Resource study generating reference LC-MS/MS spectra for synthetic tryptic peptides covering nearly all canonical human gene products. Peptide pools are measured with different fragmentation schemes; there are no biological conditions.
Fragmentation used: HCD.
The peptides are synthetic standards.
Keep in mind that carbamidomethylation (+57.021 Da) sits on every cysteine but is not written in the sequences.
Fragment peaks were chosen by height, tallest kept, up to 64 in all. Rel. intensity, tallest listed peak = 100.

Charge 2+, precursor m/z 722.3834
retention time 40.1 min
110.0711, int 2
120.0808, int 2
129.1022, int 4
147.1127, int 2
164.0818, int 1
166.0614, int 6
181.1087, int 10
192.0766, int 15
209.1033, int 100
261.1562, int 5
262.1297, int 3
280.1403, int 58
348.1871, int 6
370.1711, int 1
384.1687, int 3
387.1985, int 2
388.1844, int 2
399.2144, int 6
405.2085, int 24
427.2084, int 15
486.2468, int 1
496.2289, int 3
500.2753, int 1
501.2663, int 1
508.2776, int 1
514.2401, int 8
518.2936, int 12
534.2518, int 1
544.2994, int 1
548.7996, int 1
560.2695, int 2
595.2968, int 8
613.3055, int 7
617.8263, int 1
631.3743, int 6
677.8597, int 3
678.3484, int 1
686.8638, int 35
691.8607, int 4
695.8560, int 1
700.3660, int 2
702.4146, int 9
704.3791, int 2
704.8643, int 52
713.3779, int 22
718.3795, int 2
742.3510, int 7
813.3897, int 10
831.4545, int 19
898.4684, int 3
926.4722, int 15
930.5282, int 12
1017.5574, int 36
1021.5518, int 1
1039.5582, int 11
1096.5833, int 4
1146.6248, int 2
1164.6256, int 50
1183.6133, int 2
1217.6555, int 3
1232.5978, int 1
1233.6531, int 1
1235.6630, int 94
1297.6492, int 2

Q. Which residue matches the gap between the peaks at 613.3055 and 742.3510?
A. They sit 129.0455 apart, and that matches glutamate (E) (residue mass 129.0426).

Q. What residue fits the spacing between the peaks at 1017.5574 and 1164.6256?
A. gap=147.0682; residue=phenylalanine (F); residue mass=147.0684

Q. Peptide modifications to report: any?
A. No, none to report.

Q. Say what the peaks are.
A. y1 147.11 | y2 261.16 | y3 348.19 | y4 405.21 | y5 518.29 | y6 631.37 | y7 702.41 | y8 831.45 | y9 930.53 | y10 1017.56 | y11 1164.63 | y12 1235.66 | y13^2+ 686.86 | b2 209.10 | b3 280.14 | b4 427.21 | b5 514.24 | b6 613.31 | b7 742.35 | b8 813.39 | b9 926.47 | b10 1039.56 | b11 1096.58 | b12 1183.61 | b13 1297.65 | y1-H2O 129.10 | y4-H2O 387.20 | y4-NH3 388.18 | y5-NH3 501.27 | y11-H2O 1146.62 | y12-H2O 1217.66 | y13-H2O^2+ 677.86 | y13-NH3^2+ 678.35 | b3-H2O 262.13 | b5-H2O 496.23 | b6-H2O 595.30 | b10-H2O 1021.55 | a2 181.11 | a4 399.21 | a5 486.25 | parent-H2O^2+ 713.38 | imm. H 110.07 | imm. F 120.08

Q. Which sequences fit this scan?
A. AHAFSVEALIGSNK
Est. probability: 99%

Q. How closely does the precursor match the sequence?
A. With a calculated m/z of 722.3832, the error comes to +0.3 ppm.